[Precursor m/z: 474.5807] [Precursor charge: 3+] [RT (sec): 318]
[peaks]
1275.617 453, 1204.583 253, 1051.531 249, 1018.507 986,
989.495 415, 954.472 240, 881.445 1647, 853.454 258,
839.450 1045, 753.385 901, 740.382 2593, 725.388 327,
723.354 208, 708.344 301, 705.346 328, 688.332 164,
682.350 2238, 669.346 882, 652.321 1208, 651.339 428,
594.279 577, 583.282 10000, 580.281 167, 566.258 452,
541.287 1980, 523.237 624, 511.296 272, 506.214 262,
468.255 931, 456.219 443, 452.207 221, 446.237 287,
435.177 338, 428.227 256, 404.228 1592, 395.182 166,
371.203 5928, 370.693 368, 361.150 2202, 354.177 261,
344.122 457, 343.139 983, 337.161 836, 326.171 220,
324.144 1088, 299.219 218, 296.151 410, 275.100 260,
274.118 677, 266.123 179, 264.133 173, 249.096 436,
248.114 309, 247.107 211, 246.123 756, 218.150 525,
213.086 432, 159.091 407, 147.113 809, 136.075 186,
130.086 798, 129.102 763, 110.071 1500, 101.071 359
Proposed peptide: RVDPDVAQHWAK
Match probability: 99%
Alternative assignments: none close
Mods: none; Chemical formula: C63H96N20O18
Matched peaks: 101.071 -> imm(Q); 110.071 -> imm(H); 129.102 -> y1-H2O; 130.086 -> y1-NH3; 147.113 -> y1; 159.091 -> imm(W); 213.086 -> int. DP; 218.150 -> y2; 266.123 -> int. QH; 296.151 -> int. HW-CO; 324.144 -> int. HW; 337.161 -> int. AQH; 354.177 -> b3-NH3; 370.693 -> y6++; 371.203 -> b3; 395.182 -> int. HWA; 404.228 -> y3; 452.207 -> int. QHW; 468.255 -> b4; 523.237 -> int. AQHW; 541.287 -> y4; 566.258 -> b5-NH3; 583.282 -> b5; 594.279 -> b10-NH3++; 652.321 -> y5-NH3; 669.346 -> y5; 682.350 -> b6; 723.354 -> y6-NH3; 725.388 -> a7; 740.382 -> y6; 753.385 -> b7; 839.450 -> y7; 853.454 -> a8; 881.445 -> b8; 954.472 -> y8; 1018.507 -> b9; 1051.531 -> y9; 1204.583 -> b10; 1275.617 -> b11

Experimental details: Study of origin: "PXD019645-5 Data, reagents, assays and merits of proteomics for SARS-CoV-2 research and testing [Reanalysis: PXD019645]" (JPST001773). Proteolytic enzyme: trypsin. Instrument = Orbitrap Fusion Lumos.